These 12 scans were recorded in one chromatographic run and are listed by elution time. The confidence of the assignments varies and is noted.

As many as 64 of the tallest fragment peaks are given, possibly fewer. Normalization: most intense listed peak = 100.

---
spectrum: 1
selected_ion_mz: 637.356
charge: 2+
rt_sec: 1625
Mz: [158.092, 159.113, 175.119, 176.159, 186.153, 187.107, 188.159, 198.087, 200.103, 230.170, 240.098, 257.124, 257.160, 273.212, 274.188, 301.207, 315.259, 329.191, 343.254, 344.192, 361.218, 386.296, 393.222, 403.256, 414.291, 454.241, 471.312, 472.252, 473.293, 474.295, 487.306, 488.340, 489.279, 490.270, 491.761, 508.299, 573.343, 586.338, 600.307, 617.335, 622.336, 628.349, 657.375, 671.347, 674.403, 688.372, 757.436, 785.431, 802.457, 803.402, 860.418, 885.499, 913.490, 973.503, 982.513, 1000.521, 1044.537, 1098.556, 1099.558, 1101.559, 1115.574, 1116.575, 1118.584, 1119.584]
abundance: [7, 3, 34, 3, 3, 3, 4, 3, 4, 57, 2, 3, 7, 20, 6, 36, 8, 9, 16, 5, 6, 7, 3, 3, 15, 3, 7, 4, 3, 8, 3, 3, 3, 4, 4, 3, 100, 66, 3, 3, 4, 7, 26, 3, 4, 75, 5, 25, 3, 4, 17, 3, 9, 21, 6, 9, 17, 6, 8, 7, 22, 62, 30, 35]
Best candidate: [+229.1629]-ALGDAQQSVR (confidence 0.99)
Modified residues: a TMT 6/10/11-plex tag on the N-terminus
Monoisotopic mass: 1272.6989 Da
What each peak is: 688.372: y6, 586.338: b4, 230.170: whole tag, 301.207: b1, 175.119: y1, 657.375: b5, 785.431: b6, 973.503: y9, 273.212: a1, 860.418: y8, 414.291: b2, 1000.521: b8, 913.490: b7, 257.160: y2-NH3, 471.312: b3, 628.349: precursor-H2O 2+, 158.092: y1-NH3, 386.296: a2, 982.513: b8-H2O, 361.218: y3, 274.188: y2, 757.436: a6, 344.192: y3-NH3, 472.252: y4-NH3, 803.402: y7, 200.103: int(AQ), 257.124: int(QQ), 617.335: y5, 187.107: int(SV), 159.113: int(SV-CO), 489.279: y4, 600.307: y5-NH3, 885.499: a7, 671.347: y6-NH3

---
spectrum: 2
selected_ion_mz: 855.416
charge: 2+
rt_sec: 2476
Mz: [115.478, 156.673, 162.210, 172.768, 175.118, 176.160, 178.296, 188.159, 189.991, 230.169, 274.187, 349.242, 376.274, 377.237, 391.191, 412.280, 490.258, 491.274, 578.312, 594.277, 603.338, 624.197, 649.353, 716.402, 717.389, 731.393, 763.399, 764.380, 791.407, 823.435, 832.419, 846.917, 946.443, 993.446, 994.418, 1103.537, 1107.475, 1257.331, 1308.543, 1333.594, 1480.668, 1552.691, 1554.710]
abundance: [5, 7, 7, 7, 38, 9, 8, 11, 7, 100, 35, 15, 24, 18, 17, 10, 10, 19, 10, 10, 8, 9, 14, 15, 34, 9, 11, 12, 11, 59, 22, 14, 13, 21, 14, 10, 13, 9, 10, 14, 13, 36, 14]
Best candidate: [+229.1629]-FNSANDDNVTQ[+0.9840]VR (confidence 0.90)
Modified residues: a TMT 6/10/11-plex tag on the N-terminus and deamidation on Q11
Monoisotopic mass: 1708.8219 Da
Protein: Catalase (CAT, P00432)
What each peak is: 230.169: whole tag, 175.118: y1, 274.187: y2, 717.389: y6, 832.419: y7, 993.446: b7, 491.274: b2, 377.237: b1, 349.242: a1, 649.353: b4, 1333.594: y12, 846.917: precursor-NH3 2+, 1107.475: b8, 763.399: b5, 578.312: b3, 603.338: y5

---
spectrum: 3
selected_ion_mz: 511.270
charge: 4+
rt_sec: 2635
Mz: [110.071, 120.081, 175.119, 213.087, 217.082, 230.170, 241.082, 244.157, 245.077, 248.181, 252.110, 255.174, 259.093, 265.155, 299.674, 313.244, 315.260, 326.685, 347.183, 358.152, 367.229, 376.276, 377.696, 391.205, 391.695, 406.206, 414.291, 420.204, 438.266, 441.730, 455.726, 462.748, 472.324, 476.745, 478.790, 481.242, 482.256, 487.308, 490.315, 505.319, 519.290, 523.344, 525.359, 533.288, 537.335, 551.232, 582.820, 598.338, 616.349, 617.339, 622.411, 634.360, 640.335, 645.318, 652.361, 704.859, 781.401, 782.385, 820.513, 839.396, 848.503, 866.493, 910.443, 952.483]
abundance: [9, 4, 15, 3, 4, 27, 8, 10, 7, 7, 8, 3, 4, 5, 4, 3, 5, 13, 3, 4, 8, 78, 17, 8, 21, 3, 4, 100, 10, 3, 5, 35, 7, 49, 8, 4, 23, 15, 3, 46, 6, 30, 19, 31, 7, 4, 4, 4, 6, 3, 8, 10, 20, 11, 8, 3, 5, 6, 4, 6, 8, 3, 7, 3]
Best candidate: [+229.1629]-HDYHGILVDEEEK[+229.1629] (confidence 0.99)
Modified residues: a TMT 6/10/11-plex tag on the N-terminus and a TMT 6/10/11-plex tag on K13
Monoisotopic mass: 2041.0522 Da
What each peak is: 420.204: b5 2+, 376.276: y1, 476.745: b6 2+, 505.319: y2, 533.288: b7 2+, 230.170: whole tag, 482.256: b2, 391.695: b4 2+, 640.335: b9 2+, 487.308: y2-H2O, 645.318: b3, 634.360: y3, 244.157: y2-H2O 2+, 110.071: Imm-H, 367.229: b1, 241.082: int(EE-H2O), 245.077: int(DE), 782.385: b4, 616.349: y3-H2O, 839.396: b5, 582.820: b8 2+, 217.082: int(DE-CO), 259.093: int(EE), 358.152: int(YHG), 952.483: b6, 704.859: b10 2+, 617.339: y3-NH3

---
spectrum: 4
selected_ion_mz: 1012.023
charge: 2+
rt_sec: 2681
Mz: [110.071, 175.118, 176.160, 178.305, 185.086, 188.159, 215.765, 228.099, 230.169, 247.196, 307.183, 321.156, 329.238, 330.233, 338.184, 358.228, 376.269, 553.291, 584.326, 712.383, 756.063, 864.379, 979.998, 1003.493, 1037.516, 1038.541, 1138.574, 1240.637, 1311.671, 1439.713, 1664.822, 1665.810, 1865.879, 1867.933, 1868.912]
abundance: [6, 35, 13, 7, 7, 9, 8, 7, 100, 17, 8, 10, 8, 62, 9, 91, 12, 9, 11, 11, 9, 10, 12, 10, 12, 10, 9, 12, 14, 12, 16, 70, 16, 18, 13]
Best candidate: [+229.1629]-QPEQATTSN[+0.9840]QVASLYR (confidence 0.40); else [+229.1629]-QPEQATTSNQ[+0.9840]VASLYR (confidence 0.15)
What each peak is for the first candidate: 230.169: whole tag, 358.228: b1, 1665.810: y15, 330.233: a1, 175.118: y1, 1311.671: y12, 1439.713: y13, 1240.637: y11, 584.326: b3, 712.383: b4, 1038.541: y9, 1003.493: precursor-NH3 2+, 321.156: y2-NH3, 338.184: y2

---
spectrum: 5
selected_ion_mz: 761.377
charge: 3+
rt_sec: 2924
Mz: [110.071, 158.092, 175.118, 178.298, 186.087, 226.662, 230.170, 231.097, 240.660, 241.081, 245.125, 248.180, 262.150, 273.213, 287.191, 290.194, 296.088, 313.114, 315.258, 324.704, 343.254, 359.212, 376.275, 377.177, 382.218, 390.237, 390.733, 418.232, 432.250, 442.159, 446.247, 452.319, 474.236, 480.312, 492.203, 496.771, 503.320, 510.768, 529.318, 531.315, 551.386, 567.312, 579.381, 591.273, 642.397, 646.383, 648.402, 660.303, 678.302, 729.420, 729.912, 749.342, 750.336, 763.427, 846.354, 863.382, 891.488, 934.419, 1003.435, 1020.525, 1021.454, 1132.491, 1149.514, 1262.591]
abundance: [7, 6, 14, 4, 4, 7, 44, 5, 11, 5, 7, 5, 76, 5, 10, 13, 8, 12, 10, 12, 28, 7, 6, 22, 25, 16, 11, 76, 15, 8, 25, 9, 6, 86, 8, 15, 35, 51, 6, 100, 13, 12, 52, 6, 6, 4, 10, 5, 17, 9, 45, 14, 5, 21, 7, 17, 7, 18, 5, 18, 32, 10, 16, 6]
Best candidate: [+229.1629]-IHVS[-18.0106]DQELQSANASVDDSR (confidence 0.90)
Modified residues: a TMT 6/10/11-plex tag on the N-terminus and dehydration on S4
Monoisotopic mass: 2281.1138 Da
What each peak is: 480.312: b2, 262.150: y2, 579.381: b3, 510.768: b7 2+, 230.170: whole tag, 1021.454: y10, 343.254: b1, 446.247: b6 2+, 382.218: b5 2+, 377.177: y3, 763.427: b5, 934.419: y9, 1020.525: b7, 863.382: y8, 678.302: y6, 1149.514: y11, 749.342: y7, 175.118: y1, 551.386: a3, 290.194: b3 2+, 313.114: int(S[-18.0106]DQ), 324.704: b4 2+, 567.312: b8 2+, 240.660: b2 2+, 1132.491: y11-NH3, 648.402: b4, 315.258: a1, 452.319: a2, 442.159: int(S[-18.0106]DQE), 492.203: y4, 846.354: y8-NH3, 245.125: y2-NH3, 891.488: b6, 110.071: Imm-H, 158.092: y1-NH3, 1262.591: y12, 591.273: y5, 1003.435: y10-H2O, 186.087: int(AN)

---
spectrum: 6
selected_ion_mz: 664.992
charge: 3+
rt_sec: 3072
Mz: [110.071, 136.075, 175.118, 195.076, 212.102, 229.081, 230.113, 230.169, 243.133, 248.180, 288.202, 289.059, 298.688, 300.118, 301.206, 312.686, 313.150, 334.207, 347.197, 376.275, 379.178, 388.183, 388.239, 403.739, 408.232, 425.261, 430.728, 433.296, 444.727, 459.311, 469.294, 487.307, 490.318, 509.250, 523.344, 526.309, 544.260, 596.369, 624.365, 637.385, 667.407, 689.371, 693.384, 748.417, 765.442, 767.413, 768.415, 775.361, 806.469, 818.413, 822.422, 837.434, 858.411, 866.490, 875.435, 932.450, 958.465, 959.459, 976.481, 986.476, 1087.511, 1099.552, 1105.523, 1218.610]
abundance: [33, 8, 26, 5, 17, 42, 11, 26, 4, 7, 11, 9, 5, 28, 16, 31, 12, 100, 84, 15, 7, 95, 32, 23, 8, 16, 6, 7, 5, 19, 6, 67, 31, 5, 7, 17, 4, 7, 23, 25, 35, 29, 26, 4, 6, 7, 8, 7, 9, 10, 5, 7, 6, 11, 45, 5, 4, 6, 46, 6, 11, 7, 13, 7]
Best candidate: [+229.1629]-ASVHC[+47.9847]LETGEYTHIR (confidence 0.90)
Modified residues: a TMT 6/10/11-plex tag on the N-terminus and trioxidation on C5
Monoisotopic mass: 1991.9574 Da
What each peak is: 388.183: b5 2+, 487.307: b3, 976.481: y8, 875.435: y7, 110.071: Imm-H, 388.239: b2, 312.686: b4 2+, 689.371: y5, 230.169: whole tag, 175.118: y1, 624.365: b4, 459.311: a3, 526.309: y4, 425.261: y3, 301.206: b1, 1105.523: y9, 288.202: y2, 1087.511: y9-H2O, 818.413: y6, 289.059: int(HC[+47.9847]), 136.075: Imm-Y, 408.232: y3-NH3, 379.178: b5-H2O 2+, 596.369: a4, 1218.610: y10, 775.361: b5, 469.294: b3-H2O, 858.411: y7-NH3, 959.459: y8-NH3, 509.250: b7 2+, 444.727: b6 2+, 243.133: int(LE), 958.465: y8-H2O, 544.260: y9-H2O 2+

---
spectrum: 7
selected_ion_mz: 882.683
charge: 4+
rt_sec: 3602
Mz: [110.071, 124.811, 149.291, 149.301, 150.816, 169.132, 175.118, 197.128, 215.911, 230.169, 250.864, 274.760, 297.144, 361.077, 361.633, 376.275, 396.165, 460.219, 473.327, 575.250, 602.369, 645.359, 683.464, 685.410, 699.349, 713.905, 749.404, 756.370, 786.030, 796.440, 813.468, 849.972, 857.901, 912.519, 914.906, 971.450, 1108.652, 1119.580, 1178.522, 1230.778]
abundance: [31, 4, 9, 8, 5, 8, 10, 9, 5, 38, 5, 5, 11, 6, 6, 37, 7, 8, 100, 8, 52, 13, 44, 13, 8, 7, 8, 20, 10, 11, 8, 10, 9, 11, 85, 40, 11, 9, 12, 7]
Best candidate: [+229.1629]-DDDAYK[+229.1629]TEDSDDIHFEPVVQM[+15.9949]PEK[+229.1629] isolated at M+1 (confidence 0.90)
Modified residues: a TMT 6/10/11-plex tag on the N-terminus, a TMT 6/10/11-plex tag on K6, oxidation on M21 and a TMT 6/10/11-plex tag on K24
Monoisotopic mass: 3525.7066 Da
What each peak is: 914.906: b12 2+, 602.369: y3, 971.450: b13 2+, 230.169: whole tag, 376.275: y1, 110.071: Imm-H, 756.370: b9 2+, 685.410: y4-CH4SO, 1108.652: y8-CH4SO, 197.128: int(PV), 749.404: y4, 575.250: b3, 169.132: int(PV-CO), 460.219: b2, 813.468: y5-CH4SO

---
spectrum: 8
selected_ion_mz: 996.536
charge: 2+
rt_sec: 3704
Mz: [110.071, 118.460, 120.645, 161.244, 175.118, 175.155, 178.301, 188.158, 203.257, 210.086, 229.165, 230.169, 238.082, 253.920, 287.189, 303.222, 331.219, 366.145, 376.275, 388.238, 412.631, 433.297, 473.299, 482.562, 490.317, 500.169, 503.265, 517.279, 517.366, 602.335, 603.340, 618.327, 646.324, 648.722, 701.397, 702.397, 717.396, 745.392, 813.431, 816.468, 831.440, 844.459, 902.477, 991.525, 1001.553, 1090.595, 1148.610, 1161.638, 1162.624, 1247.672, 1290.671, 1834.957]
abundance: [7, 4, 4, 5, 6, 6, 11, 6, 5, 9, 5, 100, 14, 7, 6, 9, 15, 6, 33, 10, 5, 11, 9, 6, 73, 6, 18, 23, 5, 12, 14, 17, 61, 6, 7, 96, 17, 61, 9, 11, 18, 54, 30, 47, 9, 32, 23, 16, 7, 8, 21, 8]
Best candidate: [+229.1629]-TGQ[+0.9840]EVVFVAEPDNK[+229.1629] (confidence 0.99)
Modified residues: a TMT 6/10/11-plex tag on the N-terminus, deamidation on Q3 and a TMT 6/10/11-plex tag on K14
Monoisotopic mass: 1991.0617 Da
What each peak is: 230.169: whole tag, 702.397: y4, 490.317: y2, 646.324: b4, 745.392: b5, 844.459: b6, 991.525: b7, 376.275: y1, 1090.595: b8, 902.477: y6, 517.279: b3, 1148.610: y8, 1290.671: b10, 831.440: y5, 717.396: a5, 618.327: a4, 1161.638: b9, 331.219: b1, 816.468: a6, 388.238: b2, 303.222: a1, 813.431: y5-H2O, 1001.553: y7, 1247.672: y9

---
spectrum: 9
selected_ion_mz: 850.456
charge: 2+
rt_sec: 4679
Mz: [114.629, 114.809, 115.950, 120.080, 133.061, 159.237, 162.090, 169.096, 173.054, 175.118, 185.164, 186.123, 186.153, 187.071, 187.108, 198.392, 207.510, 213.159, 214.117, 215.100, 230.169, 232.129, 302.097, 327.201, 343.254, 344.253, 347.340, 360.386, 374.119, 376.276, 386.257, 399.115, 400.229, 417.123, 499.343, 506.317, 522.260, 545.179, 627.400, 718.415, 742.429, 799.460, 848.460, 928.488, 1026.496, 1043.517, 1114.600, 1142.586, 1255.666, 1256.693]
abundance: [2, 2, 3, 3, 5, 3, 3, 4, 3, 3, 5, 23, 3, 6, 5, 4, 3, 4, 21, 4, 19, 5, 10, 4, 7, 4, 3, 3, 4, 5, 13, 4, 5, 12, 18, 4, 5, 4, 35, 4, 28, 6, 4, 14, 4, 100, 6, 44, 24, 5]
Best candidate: [+229.1629]-GVLQDGEDVLVNVN (confidence 0.99)
Modified residues: a TMT 6/10/11-plex tag on the N-terminus
Monoisotopic mass: 1698.8991 Da
Protein: U4/U6.U5 tri-snRNP-associated protein 1 (Sart1, Q9Z315)
What each peak is: 1043.517: b8, 1142.586: b9, 627.400: b4, 742.429: b5, 1255.666: b10, 214.117: y2-H2O, 230.169: whole tag, 499.343: b3, 928.488: b7, 386.257: b2, 417.123: int(DGED), 302.097: int(DGE), 187.071: int(GE), 799.460: b6, 185.164: int(VL-CO), 232.129: y2, 133.061: y1, 327.201: int(LVN), 215.100: y2-NH3, 213.159: int(VL), 1026.496: b8-NH3, 173.054: int(DG)

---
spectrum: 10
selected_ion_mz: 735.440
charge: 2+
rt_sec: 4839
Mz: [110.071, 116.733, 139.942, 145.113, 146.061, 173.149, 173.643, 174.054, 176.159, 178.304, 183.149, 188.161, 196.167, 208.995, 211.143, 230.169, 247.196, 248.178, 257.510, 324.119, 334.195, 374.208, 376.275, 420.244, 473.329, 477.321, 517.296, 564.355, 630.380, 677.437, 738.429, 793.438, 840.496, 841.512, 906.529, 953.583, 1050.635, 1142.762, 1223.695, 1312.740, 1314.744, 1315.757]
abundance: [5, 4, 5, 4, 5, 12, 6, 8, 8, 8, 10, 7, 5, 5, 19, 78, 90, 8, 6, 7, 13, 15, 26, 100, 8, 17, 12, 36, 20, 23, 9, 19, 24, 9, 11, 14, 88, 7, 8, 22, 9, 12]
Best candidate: [+229.1629]-W[+3.9949]PLYLSTK[+229.1629] (confidence 0.90)
Modified residues: a TMT 6/10/11-plex tag on the N-terminus, oxidation to kynurenine on W1 and a TMT 6/10/11-plex tag on K8
Monoisotopic mass: 1468.8695 Da
What each peak is: 420.244: b1, 1050.635: y7, 230.169: whole tag, 564.355: y3, 376.275: y1, 840.496: y5, 677.437: y4, 630.380: b3, 793.438: b4, 211.143: int(PL), 477.321: y2, 374.208: int(PLY), 953.583: y6, 517.296: b2, 906.529: b5, 183.149: int(PL-CO)

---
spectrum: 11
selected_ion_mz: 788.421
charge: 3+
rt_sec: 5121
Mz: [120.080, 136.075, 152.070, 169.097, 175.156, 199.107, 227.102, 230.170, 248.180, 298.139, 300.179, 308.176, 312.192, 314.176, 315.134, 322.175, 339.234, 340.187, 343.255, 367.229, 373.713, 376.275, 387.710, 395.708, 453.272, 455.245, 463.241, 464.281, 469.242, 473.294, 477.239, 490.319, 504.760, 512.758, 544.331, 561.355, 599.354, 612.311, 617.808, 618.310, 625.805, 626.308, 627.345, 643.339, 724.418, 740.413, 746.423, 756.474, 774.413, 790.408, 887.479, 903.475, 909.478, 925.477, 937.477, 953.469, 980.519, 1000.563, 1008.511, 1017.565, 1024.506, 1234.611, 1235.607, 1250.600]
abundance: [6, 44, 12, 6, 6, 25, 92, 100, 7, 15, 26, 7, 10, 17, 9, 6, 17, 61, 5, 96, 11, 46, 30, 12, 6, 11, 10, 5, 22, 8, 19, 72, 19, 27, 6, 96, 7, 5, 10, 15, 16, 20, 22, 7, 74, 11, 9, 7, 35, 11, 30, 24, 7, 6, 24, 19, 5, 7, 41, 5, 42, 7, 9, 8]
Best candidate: [+229.1629]-HPYFYAP[+15.9949]ELLYYANK[+229.1629] (confidence 0.65)
What each peak is: 230.170: whole tag, 561.355: y3, 367.229: b1, 724.418: y4, 490.319: y2, 376.275: y1, 136.075: Imm-Y, 1008.511: b6, 774.413: b4, 387.710: b4 2+, 887.479: y5, 937.477: b5, 469.242: b5 2+, 627.345: b3, 626.308: b8 2+ 13C, 504.760: b6 2+, 314.176: b3 2+, 339.234: a1, 625.805: b8 2+, 746.423: a4, 473.294: y2-NH3, 1250.600: b8, 909.478: a5, 1000.563: y6, 599.354: a3, 120.080: Imm-F, 544.331: y3-NH3, 464.281: b2, 980.519: a6

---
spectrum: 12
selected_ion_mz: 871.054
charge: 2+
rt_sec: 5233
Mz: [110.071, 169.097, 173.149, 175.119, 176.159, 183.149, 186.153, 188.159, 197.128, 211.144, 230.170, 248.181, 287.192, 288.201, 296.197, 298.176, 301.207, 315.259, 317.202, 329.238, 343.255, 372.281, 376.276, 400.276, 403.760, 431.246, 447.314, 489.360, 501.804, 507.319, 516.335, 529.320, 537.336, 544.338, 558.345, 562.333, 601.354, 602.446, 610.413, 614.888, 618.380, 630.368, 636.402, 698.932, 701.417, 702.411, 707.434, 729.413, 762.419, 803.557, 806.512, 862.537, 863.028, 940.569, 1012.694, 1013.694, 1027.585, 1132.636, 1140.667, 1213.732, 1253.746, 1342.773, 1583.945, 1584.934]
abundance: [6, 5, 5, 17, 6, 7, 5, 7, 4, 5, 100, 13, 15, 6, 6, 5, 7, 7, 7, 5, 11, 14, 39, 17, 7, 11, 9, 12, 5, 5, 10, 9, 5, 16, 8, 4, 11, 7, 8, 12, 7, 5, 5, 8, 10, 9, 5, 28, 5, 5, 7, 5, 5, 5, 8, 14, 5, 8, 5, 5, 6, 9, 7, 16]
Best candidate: [+229.1629]-SGGIGQPLSLLLK[+229.1629] (confidence 0.99)
Modified residues: a TMT 6/10/11-plex tag on the N-terminus and a TMT 6/10/11-plex tag on K13
Monoisotopic mass: 1740.0915 Da
What each peak is: 230.170: whole tag, 376.276: y1, 729.413: b6, 544.338: b4, 489.360: y2, 431.246: b3, 601.354: b5, 516.335: a4, 701.417: a6, 1012.694: y7, 317.202: b1, 602.446: y3, 862.537: precursor-NH3 2+, 298.176: int(PLS)

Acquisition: The study covers Homo sapiens and Mus musculus. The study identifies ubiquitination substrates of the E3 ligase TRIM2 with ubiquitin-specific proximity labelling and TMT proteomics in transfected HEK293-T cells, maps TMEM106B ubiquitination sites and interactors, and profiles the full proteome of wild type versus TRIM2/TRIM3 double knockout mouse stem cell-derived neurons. Conditions of this sample: method: TMT isobaric labelling, high pH reversed-phase fractionation, nanoLC-MS/MS DDA; fraction: fraction 7. The protease used was trypsin. Fragmentation | HCD.